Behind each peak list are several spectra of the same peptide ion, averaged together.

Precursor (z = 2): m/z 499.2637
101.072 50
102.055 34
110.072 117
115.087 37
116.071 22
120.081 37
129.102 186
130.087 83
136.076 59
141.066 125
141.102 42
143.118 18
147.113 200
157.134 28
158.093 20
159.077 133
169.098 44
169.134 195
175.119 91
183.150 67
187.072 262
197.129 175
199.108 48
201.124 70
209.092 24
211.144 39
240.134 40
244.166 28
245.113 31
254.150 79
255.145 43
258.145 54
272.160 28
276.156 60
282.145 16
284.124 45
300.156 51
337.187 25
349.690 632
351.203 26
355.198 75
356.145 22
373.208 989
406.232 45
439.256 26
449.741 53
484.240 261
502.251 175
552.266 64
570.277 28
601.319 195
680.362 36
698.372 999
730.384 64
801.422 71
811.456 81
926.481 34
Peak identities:
147.113 → y(1)
276.156 → y(2)
373.208 → y(3)
502.251 → y(4)
601.319 → y(5)
698.372 → y(6)
349.690 → y(6) 2+
811.456 → y(7)
406.232 → y(7) 2+
926.481 → y(8)
187.072 → b(2)
300.156 → b(3)
129.102 → y(1)-H2O
130.087 → y(1)-NH3
258.145 → y(2)-H2O
355.198 → y(3)-H2O
484.240 → y(4)-H2O
680.362 → y(6)-H2O
282.145 → b(3)-H2O
159.077 → a(2)
272.160 → a(3)
169.134 → PV-CO internal
183.150 → LP-CO internal
197.129 → PV internal
211.144 → LP internal
356.145 → EPE internal
439.256 → LPVE internal
552.266 → PVEPE internal
102.055 → Imm-E
ID: ADLPVEPEK, probability 0.99
Intensity explained: 79%
Bonds covered: 8 of 8
Stretches of unproven order: none

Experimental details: Material from Escherichia coli was analysed. Frag. method: HCD.